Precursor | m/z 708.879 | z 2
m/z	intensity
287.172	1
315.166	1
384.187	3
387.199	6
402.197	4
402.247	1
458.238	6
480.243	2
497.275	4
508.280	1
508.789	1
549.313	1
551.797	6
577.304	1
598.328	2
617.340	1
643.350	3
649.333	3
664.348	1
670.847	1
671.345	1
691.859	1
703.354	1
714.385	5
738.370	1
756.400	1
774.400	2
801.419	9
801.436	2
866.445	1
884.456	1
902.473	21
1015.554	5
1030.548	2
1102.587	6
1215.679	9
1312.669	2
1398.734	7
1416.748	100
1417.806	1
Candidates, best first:
* SNISLTSAK[+57.0215]APDR | highly likely, 90%
Theoretical neutral mass: 1415.7369 Da
Backbone bonds with an ion: 9 of 12
Measured neutral mass: 1415.743 Da
Order not fixed by the main ion series: S1-N2, P11-R13
Assignments: y3 (387.20), y4 (458.24), y5 (643.35), y6 (714.39), y7 (801.42), y8 (902.47), y9 (1015.55), y9(2+) (508.28), y10 (1102.59), y10(2+) (551.80), y11 (1215.68), b3 (315.17), b4 (402.20), b7 (703.35), b8 (774.40), b10 (1030.55), y8-18 (884.46), y12-17 (1312.67), b4-18 (384.19), b5-18 (497.28), b6-18 (598.33), b8-18 (756.40), a3 (287.17), precursor (1416.75)

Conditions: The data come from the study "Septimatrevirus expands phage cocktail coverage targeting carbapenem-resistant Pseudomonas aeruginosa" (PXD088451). Septimatrevirus and Pbunavirus phages were isolated and characterized for host range against carbapenem-resistant Pseudomonas aeruginosa, cytotoxicity and cocktail stability. Proteomics was used to characterize a purified phage preparation (virion proteins); a single run is deposited. Cleavage enzyme: trypsin. Instrument used: timsTOF HT.